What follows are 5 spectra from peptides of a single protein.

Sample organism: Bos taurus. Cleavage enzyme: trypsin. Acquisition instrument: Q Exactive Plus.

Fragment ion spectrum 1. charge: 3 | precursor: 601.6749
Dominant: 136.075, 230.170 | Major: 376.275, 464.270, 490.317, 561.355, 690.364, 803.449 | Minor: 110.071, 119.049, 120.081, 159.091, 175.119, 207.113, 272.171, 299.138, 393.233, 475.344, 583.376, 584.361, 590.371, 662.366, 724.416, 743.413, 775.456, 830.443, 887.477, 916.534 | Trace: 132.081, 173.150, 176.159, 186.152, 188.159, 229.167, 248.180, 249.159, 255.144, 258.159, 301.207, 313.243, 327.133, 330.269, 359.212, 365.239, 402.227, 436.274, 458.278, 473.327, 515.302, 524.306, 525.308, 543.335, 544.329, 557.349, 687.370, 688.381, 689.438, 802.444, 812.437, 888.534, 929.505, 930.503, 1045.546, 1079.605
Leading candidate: [TMT6plex]-YAPELLYYANK[TMT6plex], confident, 99%
Fragment assignments:
y1	376.28
y2	490.32
y3	561.36
y4	724.42
y5	887.48
b1	393.23
b2	464.27
b4	690.36
b5	803.45
b6	916.53
b7	1079.61
y3-NH3	544.33
a1	365.24
a2	436.27
a4	662.37
a5	775.46
a6	888.53
internal YY-CO	299.14
internal YY	327.13
immonium Y	136.08
tag ion	230.17

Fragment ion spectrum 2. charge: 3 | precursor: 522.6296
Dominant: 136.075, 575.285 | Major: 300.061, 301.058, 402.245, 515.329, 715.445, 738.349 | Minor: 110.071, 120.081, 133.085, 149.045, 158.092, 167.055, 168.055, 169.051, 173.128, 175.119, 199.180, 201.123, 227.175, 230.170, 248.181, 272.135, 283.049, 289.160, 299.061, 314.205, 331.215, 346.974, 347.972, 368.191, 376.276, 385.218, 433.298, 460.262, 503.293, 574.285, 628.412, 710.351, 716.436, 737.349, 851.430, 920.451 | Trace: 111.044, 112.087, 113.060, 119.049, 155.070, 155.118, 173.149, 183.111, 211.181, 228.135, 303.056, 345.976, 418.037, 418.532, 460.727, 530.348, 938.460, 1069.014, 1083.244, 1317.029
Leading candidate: [TMT6plex]-TEDYLSLILNR, confident, 99%
Fragment assignments:
y1	175.12
y2	289.16
y3	402.25
y4	515.33
y5	628.41
y6	715.45
b1	331.22
b2	460.26
b3	575.29
b4	738.35
b5	851.43
b6	938.46
y1-NH3	158.09
y2-NH3	272.14
y3-NH3	385.22
b6-H2O	920.45
a4	710.35
internal LS-CO	173.13
internal LS-H2O	183.11
internal LI-CO	199.18
internal LS	201.12
internal LI	227.18
internal LN	228.14
internal LSL	314.21
immonium R-NH3	112.09
immonium Y	136.08
tag ion	230.17

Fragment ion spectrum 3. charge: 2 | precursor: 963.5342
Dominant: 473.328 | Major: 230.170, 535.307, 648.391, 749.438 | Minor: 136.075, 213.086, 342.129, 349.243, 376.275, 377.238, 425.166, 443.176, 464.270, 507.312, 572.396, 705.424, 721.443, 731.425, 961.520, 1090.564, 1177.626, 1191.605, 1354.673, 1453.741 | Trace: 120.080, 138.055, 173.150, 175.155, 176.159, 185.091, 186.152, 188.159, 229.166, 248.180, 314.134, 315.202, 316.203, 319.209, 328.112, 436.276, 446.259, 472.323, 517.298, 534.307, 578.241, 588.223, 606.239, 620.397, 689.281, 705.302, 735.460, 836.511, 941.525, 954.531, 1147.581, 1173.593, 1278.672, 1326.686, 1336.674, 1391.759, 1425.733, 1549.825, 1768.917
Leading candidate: [TMT6plex]-FSALTPDETYVPK[TMT6plex], confident, 99%
Fragment assignments:
y1	376.28
y2	473.33
y3	572.40
y4	735.46
y5	836.51
y8	1177.63
y9	1278.67
y10	1391.76
y12	1549.83
b1	377.24
b2	464.27
b3	535.31
b4	648.39
b5	749.44
b7	961.52
b8	1090.56
b9	1191.61
b10	1354.67
b11	1453.74
b2-H2O	446.26
b3-H2O	517.30
b5-H2O	731.43
b9-H2O	1173.59
a1	349.24
a2	436.28
a3	507.31
a4	620.40
a5	721.44
parent-H2O^2	954.53
internal PD-CO	185.09
internal PD	213.09
internal TPD	314.13
internal PDE	342.13
internal TPDE	443.18
internal PDETY	606.24
internal PDETYV	705.30
immonium F	120.08
immonium Y	136.08
tag ion	230.17

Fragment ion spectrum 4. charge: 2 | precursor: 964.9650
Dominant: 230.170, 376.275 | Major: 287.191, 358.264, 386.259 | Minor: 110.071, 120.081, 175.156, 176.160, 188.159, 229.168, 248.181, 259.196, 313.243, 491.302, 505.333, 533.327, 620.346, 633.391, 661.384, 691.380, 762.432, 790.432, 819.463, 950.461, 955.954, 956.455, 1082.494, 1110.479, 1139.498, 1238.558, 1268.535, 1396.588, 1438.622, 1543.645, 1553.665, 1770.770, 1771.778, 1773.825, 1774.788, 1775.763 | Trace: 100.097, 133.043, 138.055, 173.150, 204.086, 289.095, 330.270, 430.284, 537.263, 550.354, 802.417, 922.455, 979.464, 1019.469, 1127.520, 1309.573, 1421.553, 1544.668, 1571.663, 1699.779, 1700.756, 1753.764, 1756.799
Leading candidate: [TMT6plex]-GVFQEC[Carbamidomethyl]C[Carbamidomethyl]QAEDK[TMT6plex], confident, 99%
Fragment assignments:
y1	376.28
y2	491.30
y3	620.35
y4	691.38
y6	979.46
y7	1139.50
y8	1268.54
y9	1396.59
y10	1543.65
b1	287.19
b2	386.26
b3	533.33
b4	661.38
b5	790.43
b6	950.46
b7	1110.48
b8	1238.56
b9	1309.57
b10	1438.62
b11	1553.67
y5-NH3	802.42
a1	259.20
a2	358.26
a3	505.33
a4	633.39
a5	762.43
a7	1082.49
parent-H2O^2	955.95
parent-NH3^2	956.46
internal C[Carbamidomethyl]Q	289.10
immonium F	120.08
immonium C(cam)	133.04
tag ion	230.17

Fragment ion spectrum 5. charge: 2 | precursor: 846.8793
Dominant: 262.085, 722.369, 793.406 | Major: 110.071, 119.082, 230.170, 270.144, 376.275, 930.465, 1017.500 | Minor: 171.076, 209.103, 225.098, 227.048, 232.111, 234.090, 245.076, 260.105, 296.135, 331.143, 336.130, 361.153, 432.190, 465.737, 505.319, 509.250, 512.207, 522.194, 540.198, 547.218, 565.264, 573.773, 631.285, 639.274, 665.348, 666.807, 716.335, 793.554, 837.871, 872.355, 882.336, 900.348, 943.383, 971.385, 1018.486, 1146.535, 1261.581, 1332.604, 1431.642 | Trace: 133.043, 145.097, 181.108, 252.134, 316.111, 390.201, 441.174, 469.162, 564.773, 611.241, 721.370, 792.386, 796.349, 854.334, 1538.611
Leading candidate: TC[Carbamidomethyl]VADESHAGC[Carbamidomethyl]EK[TMT6plex], confident, 99%
Fragment assignments:
y1	376.28
y2	505.32
y3	665.35
y4	722.37
y5	793.41
y6	930.47
y6^2	465.74
y7	1017.50
y7^2	509.25
y8	1146.54
y8^2	573.77
y9	1261.58
y9^2	631.29
y10	1332.60
y10^2	666.81
y11^2	716.34
y12^2	796.35
b2	262.09
b3	361.15
b4	432.19
b5	547.22
b8	900.35
b9	971.39
y8-H2O^2	564.77
y8-NH3^2	565.26
b8-H2O	882.34
a2	234.09
a8	872.36
parent-H2O^2	837.87
internal HA-CO	181.11
internal HA	209.10
internal SH	225.10
internal C[Carbamidomethyl]V-CO	232.11
internal DE	245.08
internal C[Carbamidomethyl]V	260.11
internal SHA	296.14
internal ADE	316.11
internal C[Carbamidomethyl]VA	331.14
immonium H	110.07
immonium C(cam)	133.04
tag ion	230.17

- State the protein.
  Albumin (ALB, P02769).

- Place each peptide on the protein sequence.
  TCVADESHAGCEK (76-88), YAPELLYYANK (173-183), GVFQECCQAEDK (186-197), TEDYLSLILNR (472-482), FSALTPDETYVPK (511-523).

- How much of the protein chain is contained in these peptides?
  Covered: 60 of 607 residues = 10%.